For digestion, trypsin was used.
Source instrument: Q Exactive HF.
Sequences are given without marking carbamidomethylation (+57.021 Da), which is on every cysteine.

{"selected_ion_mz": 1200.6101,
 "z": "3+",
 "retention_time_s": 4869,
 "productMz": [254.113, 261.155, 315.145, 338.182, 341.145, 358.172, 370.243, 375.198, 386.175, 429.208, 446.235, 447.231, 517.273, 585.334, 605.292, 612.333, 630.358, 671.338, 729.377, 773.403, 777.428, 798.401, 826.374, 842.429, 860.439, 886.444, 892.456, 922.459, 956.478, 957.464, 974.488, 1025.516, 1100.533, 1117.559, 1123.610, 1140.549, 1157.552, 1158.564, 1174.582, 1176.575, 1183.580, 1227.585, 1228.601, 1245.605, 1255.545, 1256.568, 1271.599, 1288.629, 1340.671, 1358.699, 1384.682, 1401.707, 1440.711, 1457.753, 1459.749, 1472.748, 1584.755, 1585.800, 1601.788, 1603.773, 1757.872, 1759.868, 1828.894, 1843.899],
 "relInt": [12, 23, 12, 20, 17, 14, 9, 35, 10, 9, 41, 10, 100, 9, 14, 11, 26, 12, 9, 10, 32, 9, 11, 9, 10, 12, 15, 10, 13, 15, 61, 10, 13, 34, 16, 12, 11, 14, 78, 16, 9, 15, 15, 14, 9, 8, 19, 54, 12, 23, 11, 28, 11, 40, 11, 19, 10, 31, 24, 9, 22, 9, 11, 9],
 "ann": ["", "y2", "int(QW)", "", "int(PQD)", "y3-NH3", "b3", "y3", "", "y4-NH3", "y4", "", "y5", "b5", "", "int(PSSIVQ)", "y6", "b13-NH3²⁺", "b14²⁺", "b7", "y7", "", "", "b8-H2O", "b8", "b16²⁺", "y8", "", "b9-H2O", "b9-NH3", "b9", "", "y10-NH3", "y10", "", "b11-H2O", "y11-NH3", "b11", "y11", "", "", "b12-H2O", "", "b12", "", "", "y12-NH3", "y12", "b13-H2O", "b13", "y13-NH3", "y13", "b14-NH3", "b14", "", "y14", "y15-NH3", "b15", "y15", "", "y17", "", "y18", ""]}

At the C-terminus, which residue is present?
Lysine, K.

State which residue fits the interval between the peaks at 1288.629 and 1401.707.
Measured gap 113.078 versus residue mass 113.084: a match to leucine or isoleucine (L/I).

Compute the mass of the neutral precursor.
Multiplying (m/z − 1.00728) by 3 gives a neutral mass of 3598.808 Da.

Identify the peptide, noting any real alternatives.
- KLQSQSTSNPSSIVQWAGVEALNGPQDFIAANNK (99%)

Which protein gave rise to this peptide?
aspartate transaminase (SAMN04488557_0821, A0A1I7MZB9, Hyphomicrobium facile), residues 263 to 296.

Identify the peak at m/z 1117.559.
Ion y10 is the peak at m/z 1117.559: the last 10 residues (PQDFIAANNK), charge 1+.

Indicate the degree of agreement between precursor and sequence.
The m/z calculates to 1200.6078, so the error is +1.9 ppm.

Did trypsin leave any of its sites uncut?
Yes, 1: after K1.